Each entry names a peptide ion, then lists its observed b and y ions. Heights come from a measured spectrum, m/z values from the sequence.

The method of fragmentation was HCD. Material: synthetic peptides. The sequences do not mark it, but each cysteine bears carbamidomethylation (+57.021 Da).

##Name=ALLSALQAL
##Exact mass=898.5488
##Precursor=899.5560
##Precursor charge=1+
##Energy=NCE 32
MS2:
132.102=0.11 y1
185.128=0.39 b2
203.139=0.03 y2
298.213=0.31 b3
331.198=0.17 y3
385.245=0.37 b4
444.282=0.08 y4
456.282=1.00 b5
515.319=0.02 y5
569.366=0.35 b6
602.351=0.01 y6
697.424=0.16 b7
715.435=0.02 y7
768.461=0.17 b8
$$$$

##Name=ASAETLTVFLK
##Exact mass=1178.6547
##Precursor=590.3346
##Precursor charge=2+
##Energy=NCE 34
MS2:
147.113=0.25 y1
159.076=0.46 b2
230.114=0.05 b3
260.197=0.19 y2
359.156=0.08 b4
407.265=0.52 y3
460.204=0.04 b5
506.334=0.23 y4
607.381=0.57 y5
720.465=0.48 y6
821.513=1.00 y7
950.556=0.56 y8
1021.593=0.42 y9
1108.625=0.09 y10
$$$$

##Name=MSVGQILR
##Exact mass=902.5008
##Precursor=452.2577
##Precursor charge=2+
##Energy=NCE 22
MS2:
175.119=0.08 y1
219.080=0.49 b2
265.176=0.01 y4^2+
288.203=0.08 y2
293.687=0.01 y5^2+
318.148=0.05 b3
343.221=0.21 y6^2+
375.170=0.03 b4
386.737=0.06 y7^2+
401.287=0.11 y3
503.228=0.02 b5
529.346=0.12 y4
586.367=1.00 y5
616.312=0.02 b6
685.436=0.84 y6
729.396=0.01 b7
772.468=0.77 y7
$$$$

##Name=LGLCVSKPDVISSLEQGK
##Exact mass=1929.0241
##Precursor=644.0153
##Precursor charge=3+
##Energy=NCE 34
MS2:
147.113=0.53 y1
171.113=0.59 b2
204.134=0.29 y2
284.197=0.23 b3
332.193=0.36 y3
444.228=0.10 b4
461.235=0.24 y4
538.285=0.12 y10^2+
574.320=0.27 y5
586.812=0.09 y11^2+
630.328=0.16 b6
650.859=0.13 y12^2+
661.352=0.45 y6
694.375=0.17 y13^2+
735.405=0.11 b14^2+
748.384=1.00 y7
823.925=0.36 y15^2+
861.468=0.28 y8
908.977=0.25 y17^2+
1069.571=0.17 b10
1172.616=0.48 y11
$$$$

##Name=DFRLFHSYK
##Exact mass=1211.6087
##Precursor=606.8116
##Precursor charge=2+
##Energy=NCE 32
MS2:
147.113=0.36 y1
263.103=0.02 b2
310.176=0.33 y2
397.208=0.32 y3
408.711=0.36 b6^2+
419.204=0.07 b3
452.227=0.52 b7^2+
475.764=0.02 y7^2+
532.288=0.06 b4
533.759=0.12 b8^2+
534.267=0.17 y4
549.298=1.00 y8^2+
679.356=0.22 b5
681.336=0.04 y5
794.420=0.04 y6
816.415=0.28 b6
903.447=0.19 b7
1066.510=0.10 b8
$$$$

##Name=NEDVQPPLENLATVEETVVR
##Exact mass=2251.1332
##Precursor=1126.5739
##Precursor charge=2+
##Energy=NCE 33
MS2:
175.119=0.07 y1
244.093=0.22 b2
359.120=0.30 b3
458.188=0.15 b4
474.303=0.03 y4
586.247=0.02 b5
603.346=0.02 y5
732.389=0.08 y6
785.428=0.05 y14^2+
831.457=0.03 y7
833.954=1.00 y15^2+
932.505=0.11 y8
1003.542=0.11 y9
1116.626=0.03 y10
1230.669=0.09 y11
1359.711=0.03 y12
1569.848=0.07 y14
1666.901=0.21 y15
$$$$

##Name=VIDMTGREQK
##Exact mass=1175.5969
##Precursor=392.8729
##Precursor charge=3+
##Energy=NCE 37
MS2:
147.113=0.19 y1
213.160=0.06 b2
275.171=0.05 y2
328.187=0.01 b3
359.696=0.10 y6^2+
387.202=0.01 b7^2+
404.214=0.02 y3
425.216=0.07 y7^2+
482.729=0.04 y8^2+
560.315=0.04 y4
617.337=0.42 y5
718.384=1.00 y6
849.425=0.28 y7
964.452=0.33 y8
$$$$

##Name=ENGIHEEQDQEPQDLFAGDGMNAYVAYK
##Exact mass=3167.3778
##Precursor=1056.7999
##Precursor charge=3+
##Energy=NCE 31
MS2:
147.113=0.37 y1
244.093=0.24 b2
310.176=0.62 y2
381.213=0.39 y3
480.282=0.26 y4
551.257=0.16 b5
643.345=0.31 y5
680.300=0.20 b6
809.342=0.20 b7
937.401=0.25 b8
1016.487=0.45 y9
1052.428=0.26 b9
1131.514=0.24 y10
1180.487=0.31 b10
1188.535=0.77 y11
1259.573=0.65 y12
1263.527=0.16 b23^2+
1309.529=1.00 b11
1406.641=0.33 y13
1634.752=0.16 y15
$$$$

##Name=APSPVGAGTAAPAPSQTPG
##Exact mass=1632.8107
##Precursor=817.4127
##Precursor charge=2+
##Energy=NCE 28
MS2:
169.097=0.03 b2
173.092=1.00 y2
256.129=0.04 b3
274.140=0.21 y3
353.182=0.03 b4
402.198=0.02 y4
452.250=0.06 b5
509.272=0.05 b6
580.309=0.08 b7
586.283=0.25 y6
637.330=0.03 b8
657.320=0.02 y7
738.378=0.07 b9
754.373=0.16 y8
809.415=0.19 b10
825.410=0.06 y9
880.452=0.41 b11
896.447=0.02 y10
977.505=0.05 b12
1048.542=0.55 b13
1232.627=0.05 b15
1360.686=0.06 b16
1461.733=0.19 b17
$$$$

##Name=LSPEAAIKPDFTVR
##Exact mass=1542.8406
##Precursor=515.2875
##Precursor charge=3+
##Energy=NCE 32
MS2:
175.119=0.08 y1
201.123=0.20 b2
274.187=0.02 y2
367.695=0.35 y6^2+
375.235=0.04 y3
427.219=0.01 b4
431.743=0.16 y7^2+
454.266=0.12 b9^2+
488.285=0.05 y8^2+
522.303=0.30 y4
523.803=0.13 y9^2+
559.322=0.78 y10^2+
569.293=0.02 b6
623.843=0.52 y11^2+
637.330=0.13 y5
672.370=0.55 y12^2+
715.886=0.15 y13^2+
734.383=1.00 y6
862.478=0.29 y7
975.562=0.11 y8
1046.599=0.07 y9
1117.636=0.07 y10
1169.620=0.01 b11
1246.679=0.02 y11
$$$$

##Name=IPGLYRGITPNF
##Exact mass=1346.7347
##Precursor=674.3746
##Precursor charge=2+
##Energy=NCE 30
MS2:
166.086=0.13 y1
211.144=0.11 b2
268.166=0.13 b3
280.129=0.13 y2
377.182=0.97 y3
379.221=0.01 b7^2+
381.250=0.04 b4
435.763=0.01 b8^2+
478.230=0.22 y4
486.287=0.06 b9^2+
534.814=0.02 b10^2+
591.835=0.14 b11^2+
617.833=1.00 y11^2+
648.335=0.01 y6
700.414=0.04 b6
757.436=0.15 b7
804.436=0.05 y7
870.520=0.15 b8
967.500=0.16 y8
971.567=0.55 b9
1080.584=0.05 y9
1137.605=0.38 y10
1182.663=0.06 b11
1234.658=0.24 y11
$$$$

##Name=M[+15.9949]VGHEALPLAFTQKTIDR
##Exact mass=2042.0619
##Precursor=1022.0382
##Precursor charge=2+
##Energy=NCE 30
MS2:
175.119=0.16 y1
247.111=0.03 b2
290.146=0.03 y2
304.133=0.02 b3
403.230=0.02 y3
441.191=0.14 b4
504.278=0.05 y4
570.234=0.19 b5
632.373=0.03 y5
641.271=0.29 b6
645.364=0.01 y11^2+
754.355=0.47 b7
760.431=0.03 y6
801.946=0.02 y14^2+
851.408=0.01 b8
861.479=0.06 y7
870.476=0.10 y15^2+
898.986=0.13 y16^2+
934.982=0.01 b17^2+
948.521=0.04 y17^2+
964.492=0.04 b9
1008.547=0.09 y8
1035.529=0.03 b10
1079.584=0.10 y9
1182.598=0.01 b11
1192.668=0.03 y10
1283.645=0.01 b12
1289.721=1.00 y11
1402.805=0.14 y12
1473.842=0.17 y13
1602.885=0.12 y14
1796.965=0.01 y16
$$$$

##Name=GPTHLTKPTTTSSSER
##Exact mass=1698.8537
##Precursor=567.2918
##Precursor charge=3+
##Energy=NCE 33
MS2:
155.081=0.95 b2
175.119=0.78 y1
256.129=0.25 b3
478.226=0.45 y4
483.230=0.72 y9^2+
506.272=0.60 b5
547.278=0.41 y10^2+
565.258=0.94 y5
607.320=0.39 b6
666.305=0.99 y6
767.353=0.79 y7
773.397=0.48 y14^2+
868.401=0.48 y8
965.453=1.00 y9
$$$$